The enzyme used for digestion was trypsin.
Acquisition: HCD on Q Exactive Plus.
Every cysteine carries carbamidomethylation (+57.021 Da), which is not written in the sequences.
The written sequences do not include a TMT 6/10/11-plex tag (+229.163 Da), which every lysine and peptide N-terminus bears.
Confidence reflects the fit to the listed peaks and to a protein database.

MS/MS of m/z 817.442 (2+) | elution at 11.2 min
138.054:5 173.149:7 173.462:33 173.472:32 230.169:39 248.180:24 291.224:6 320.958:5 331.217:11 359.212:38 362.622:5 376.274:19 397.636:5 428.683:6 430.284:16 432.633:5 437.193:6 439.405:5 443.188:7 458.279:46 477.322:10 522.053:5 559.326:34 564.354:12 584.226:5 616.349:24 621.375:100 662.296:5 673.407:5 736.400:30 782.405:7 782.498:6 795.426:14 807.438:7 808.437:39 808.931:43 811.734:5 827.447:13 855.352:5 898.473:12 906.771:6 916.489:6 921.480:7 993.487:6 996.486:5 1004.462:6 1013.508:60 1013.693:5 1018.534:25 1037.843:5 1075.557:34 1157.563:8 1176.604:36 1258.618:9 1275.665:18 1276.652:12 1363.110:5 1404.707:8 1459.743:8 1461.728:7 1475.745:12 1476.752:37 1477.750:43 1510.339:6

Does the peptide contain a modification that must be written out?
Yes. What should be reported: deamidation on N8.

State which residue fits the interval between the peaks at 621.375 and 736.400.
The step is 115.025; asparagine (N) with deamidation has residue mass 115.027 and matches it.

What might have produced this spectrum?
EVTGPNAN[+0.9840]GSTK
Estimated confidence: 99%

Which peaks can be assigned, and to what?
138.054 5 ?
173.149 7 ?
173.462 33 ?
173.472 32 ?
230.169 39 intact tag
248.180 24 ?
291.224 6 ?
320.958 5 ?
331.217 11 a1
359.212 38 b1
362.622 5 ?
376.274 19 y1
397.636 5 ?
428.683 6 ?
430.284 16 a2
432.633 5 ?
437.193 6 ?
439.405 5 ?
443.188 7 ?
458.279 46 b2
477.322 10 y2
522.053 5 ?
559.326 34 b3
564.354 12 y3
584.226 5 ?
616.349 24 b4
621.375 100 y4
662.296 5 ?
673.407 5 ?
736.400 30 y5
782.405 7 ?
782.498 6 ?
795.426 14 ?
807.438 7 y6
808.437 39 precursor-H2O++
808.931 43 precursor-NH3++
811.734 5 ?
827.447 13 b6
855.352 5 ?
898.473 12 b7
906.771 6 ?
916.489 6 ?
921.480 7 y7
993.487 6 ?
996.486 5 b8-NH3
1004.462 6 ?
1013.508 60 b8
1013.693 5 ?
1018.534 25 y8
1037.843 5 ?
1075.557 34 y9
1157.563 8 b10
1176.604 36 y10
1258.618 9 b11
1275.665 18 y11
1276.652 12 ?
1363.110 5 ?
1404.707 8 ?
1459.743 8 ?
1461.728 7 ?
1475.745 12 ?
1476.752 37 ?
1477.750 43 ?
1510.339 6 ?

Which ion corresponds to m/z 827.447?
The ion b6 accounts for m/z 827.447: the first 6 residues (EVTGPN), charge 1+.

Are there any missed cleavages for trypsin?
Zero missed sites.

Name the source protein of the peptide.
LAA1-like C-terminal TPR repeats domain-containing protein (CTHT_0027080, G0S6W2, Chaetomium thermophilum), residues 1593 to 1604.

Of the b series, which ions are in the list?
b1, b2, b3, b4, b6, b7, b8, b10 and b11.